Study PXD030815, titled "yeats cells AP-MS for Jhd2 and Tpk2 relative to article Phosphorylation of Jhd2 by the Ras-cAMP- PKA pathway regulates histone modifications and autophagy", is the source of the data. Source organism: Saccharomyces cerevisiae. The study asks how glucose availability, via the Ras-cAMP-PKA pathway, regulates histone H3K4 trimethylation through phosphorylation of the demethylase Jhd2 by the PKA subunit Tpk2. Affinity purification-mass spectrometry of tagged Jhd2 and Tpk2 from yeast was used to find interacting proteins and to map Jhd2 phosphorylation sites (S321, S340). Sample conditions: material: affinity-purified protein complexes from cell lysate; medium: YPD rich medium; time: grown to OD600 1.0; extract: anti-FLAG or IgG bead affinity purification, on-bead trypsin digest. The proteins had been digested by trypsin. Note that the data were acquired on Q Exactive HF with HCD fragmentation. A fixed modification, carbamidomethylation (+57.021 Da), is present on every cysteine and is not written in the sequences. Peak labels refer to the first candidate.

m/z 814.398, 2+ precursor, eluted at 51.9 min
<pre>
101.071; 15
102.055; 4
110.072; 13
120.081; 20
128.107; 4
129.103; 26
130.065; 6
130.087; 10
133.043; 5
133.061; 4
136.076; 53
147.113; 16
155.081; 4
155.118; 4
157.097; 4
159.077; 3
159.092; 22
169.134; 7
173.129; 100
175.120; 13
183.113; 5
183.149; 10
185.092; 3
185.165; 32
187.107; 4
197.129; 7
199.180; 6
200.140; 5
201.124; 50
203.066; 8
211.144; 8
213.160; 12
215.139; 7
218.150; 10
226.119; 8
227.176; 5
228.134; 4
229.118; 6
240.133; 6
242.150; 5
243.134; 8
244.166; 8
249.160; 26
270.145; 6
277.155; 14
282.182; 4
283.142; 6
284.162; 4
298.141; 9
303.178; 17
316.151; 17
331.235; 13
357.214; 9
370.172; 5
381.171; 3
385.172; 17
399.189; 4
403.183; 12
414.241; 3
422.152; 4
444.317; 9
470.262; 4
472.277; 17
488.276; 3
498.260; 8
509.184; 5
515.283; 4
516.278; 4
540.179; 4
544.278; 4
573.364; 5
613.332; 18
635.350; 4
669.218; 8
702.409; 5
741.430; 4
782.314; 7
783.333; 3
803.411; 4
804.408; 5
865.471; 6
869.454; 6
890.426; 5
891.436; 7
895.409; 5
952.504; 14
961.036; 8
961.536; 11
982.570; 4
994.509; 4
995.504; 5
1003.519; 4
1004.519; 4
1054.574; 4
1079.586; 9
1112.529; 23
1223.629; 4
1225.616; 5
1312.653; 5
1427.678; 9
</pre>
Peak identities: 102.055: imm(E); 129.103: y1-H2O; 130.087: y1-NH3; 133.043: imm(C(cam)); 136.076: imm(Y); 147.113: y1; 173.129: a2; 183.113: b2-H2O; 199.180: internal-IL-CO; 200.140: y2-H2O; 201.124: b2; 203.066: internal-DS; 215.139: internal-EI-CO; 218.150: y2; 227.176: internal-IL; 243.134: internal-EI; 298.141: b3-H2O; 316.151: b3; 331.235: y3; 385.172: b4-H2O; 403.183: b4; 444.317: y4; 498.260: b5-H2O; 540.179: internal-CSYE; 573.364: y5; 702.409: y6; 865.471: y7; 952.504: y8; 1112.529: y9; 1225.616: y10; 1312.653: y11; 1427.678: y12
Possible peptides:
  TVDSICSYEEILAK (confident)
PTMs: only the fixed ones | Molecular formula: C70H114N16O26S | Explained intensity: 48% | Backbone bonds with an ion: 12 of 13